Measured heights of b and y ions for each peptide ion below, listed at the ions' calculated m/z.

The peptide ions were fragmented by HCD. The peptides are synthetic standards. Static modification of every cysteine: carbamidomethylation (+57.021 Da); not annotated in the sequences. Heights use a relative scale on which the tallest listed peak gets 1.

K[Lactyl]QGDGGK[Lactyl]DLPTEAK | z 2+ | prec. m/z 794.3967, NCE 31
545.293/1.000 [y5]
218.150/0.750 [y2]
329.182/0.702 [b2]
1259.611/0.584 [y12]
147.113/0.483 [y1]
773.404/0.299 [y7]
1087.563/0.224 [y10]
386.203/0.184 [b3]
658.377/0.130 [y6]
501.230/0.116 [b4]
1043.500/0.114 [b9]
930.416/0.092 [b8]
448.240/0.086 [y4]
1370.643/0.077 [b12]
1202.590/0.074 [y11]
721.344/0.074 [b13 2+]
685.825/0.072 [b12 2+]
465.712/0.061 [b8 2+]
1387.670/0.053 [y13]
347.193/0.047 [y3]
387.206/0.046 [y7 2+]
694.339/0.037 [y13 2+]
630.309/0.019 [y12 2+]
1241.601/0.010 [b11]
1030.542/0.007 [y9]

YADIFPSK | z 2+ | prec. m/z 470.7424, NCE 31
331.198/1.000 [y3]
706.377/0.700 [y6]
147.113/0.591 [y1]
235.108/0.474 [b2]
478.266/0.424 [y4]
777.414/0.361 [y7]
350.135/0.187 [b3]
591.350/0.173 [y5]
234.145/0.170 [y2]
610.287/0.070 [b5]
353.692/0.023 [y6 2+]
794.372/0.006 [b7]

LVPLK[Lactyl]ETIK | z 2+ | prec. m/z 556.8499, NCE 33
450.774/1.000 [y7 2+]
900.540/0.542 [y7]
690.403/0.271 [y5]
803.487/0.232 [y6]
213.160/0.107 [b2]
147.113/0.105 [y1]
490.287/0.056 [y4]
361.245/0.037 [y3]
260.197/0.019 [y2]
402.247/0.011 [y6 2+]
752.455/0.007 [b6]
500.308/0.005 [y8 2+]
999.608/0.004 [y8]

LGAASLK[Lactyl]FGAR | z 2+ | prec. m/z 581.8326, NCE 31
850.478/1.000 [y7]
171.113/0.754 [b2]
242.150/0.711 [b3]
921.515/0.526 [y8]
450.246/0.499 [y4]
1049.574/0.491 [y10]
650.362/0.447 [y5]
763.446/0.369 [y6]
992.552/0.238 [y9]
175.119/0.209 [y1]
303.178/0.202 [y3]
313.187/0.087 [b4]
246.156/0.059 [y2]
461.261/0.038 [y8 2+]
425.743/0.038 [y7 2+]
496.780/0.025 [y9 2+]
357.213/0.024 [b7 2+]
400.219/0.019 [b5]
513.303/0.019 [b6]
325.685/0.013 [y5 2+]
860.488/0.003 [b8]

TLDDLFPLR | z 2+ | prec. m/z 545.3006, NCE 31
875.462/1.000 [y7]
645.408/0.309 [y5]
215.139/0.298 [b2]
532.324/0.295 [y4]
760.435/0.221 [y6]
385.256/0.207 [y3]
175.119/0.104 [y1]
330.166/0.060 [b3]
988.546/0.038 [y8]
445.193/0.033 [b4]
288.203/0.011 [y2]
705.345/0.011 [b6]
558.277/0.008 [b5]

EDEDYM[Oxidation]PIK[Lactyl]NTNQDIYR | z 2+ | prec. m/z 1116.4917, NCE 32
1433.738/1.000 [y11]
1023.485/0.478 [y8]
717.373/0.260 [y11 2+]
338.182/0.235 [y2]
1223.601/0.232 [y9]
799.245/0.222 [b6]
790.891/0.177 [y12 2+]
451.266/0.151 [y3]
909.442/0.149 [y7]
652.210/0.137 [b5]
808.395/0.105 [y6]
1580.774/0.093 [y12]
175.119/0.089 [y1]
994.457/0.086 [y15 2+]
566.293/0.071 [y4]
245.077/0.052 [b2]
694.352/0.047 [y5]
489.146/0.044 [b4]
1209.498/0.033 [b9]
1009.382/0.027 [b8]
374.119/0.023 [b3]
612.304/0.014 [y9 2+]
1336.686/0.010 [y10]
668.846/0.008 [y10 2+]
1743.837/0.006 [y13]